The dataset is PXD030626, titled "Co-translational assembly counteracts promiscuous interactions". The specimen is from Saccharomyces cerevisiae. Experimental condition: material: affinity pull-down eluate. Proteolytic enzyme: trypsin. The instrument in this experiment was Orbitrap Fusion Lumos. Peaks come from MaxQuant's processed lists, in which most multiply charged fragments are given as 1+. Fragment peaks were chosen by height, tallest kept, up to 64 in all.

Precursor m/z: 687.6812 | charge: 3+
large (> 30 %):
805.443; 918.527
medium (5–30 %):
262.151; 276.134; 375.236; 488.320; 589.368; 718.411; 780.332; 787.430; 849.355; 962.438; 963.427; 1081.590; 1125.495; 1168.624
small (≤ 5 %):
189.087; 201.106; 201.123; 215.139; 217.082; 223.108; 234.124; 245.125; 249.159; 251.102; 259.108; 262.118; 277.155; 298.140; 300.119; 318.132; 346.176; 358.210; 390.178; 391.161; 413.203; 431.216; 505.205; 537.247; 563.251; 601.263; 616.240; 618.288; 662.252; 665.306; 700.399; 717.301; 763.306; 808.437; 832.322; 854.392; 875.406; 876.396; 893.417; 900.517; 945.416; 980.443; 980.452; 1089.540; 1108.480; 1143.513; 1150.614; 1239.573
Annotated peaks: 262.151 y(2) +SR, 375.236 y(3) +I, 488.320 y(4) +L, 589.368 y(5) +T, 718.411 y(6) +E, 805.443 y(7) +S, 918.527 y(8) +L, 1081.590 y(9) +Y, 1168.624 y(10) +S, 276.134 b(2) +FQ, 390.178 b(3) +N, 537.247 b(4) +F, 665.306 b(5) +Q, 780.332 b(6) +D, 893.417 b(7) +L, 980.443 b(8) +S, 1143.513 b(9) +Y, 245.125 y(2)-NH3, 358.210 y(3)-NH3, 700.399 y(6)-H2O, 787.430 y(7)-H2O, 900.517 y(8)-H2O, 1150.614 y(10)-H2O, 259.108 b(2)-NH3, 763.306 b(6)-NH3, 875.406 b(7)-H2O, 876.396 b(7)-NH3, 962.438 b(8)-H2O, 963.427 b(8)-NH3, 1125.495 b(9)-H2O, 1239.573 b(10)-NH3, 189.087 int. SE-CO, 201.123 int. LS, 215.139 int. TL, 217.082 int. SE, 223.108 int. SY-CO, 234.124 int. NF-CO, 249.159 int. YL-CO, 251.102 int. SY, 262.118 int. NF, 277.155 int. YL, 300.119 int. SET-H2O, 318.132 int. SET, 391.161 int. FQD, 431.216 int. LSET, 505.205 int. NFQD
Matches:
1. FQNFQDLSYLSETLISR | 0.99
Molecular formula: C93H141N23O30
Intensity explained: 90%
Backbone bonds with an ion: 14 of 16
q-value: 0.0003
Protein match: Nucleoporin NUP188 (NUP188, P52593)
Location: 244-260
Precursor neutral mass: 2060.022 Da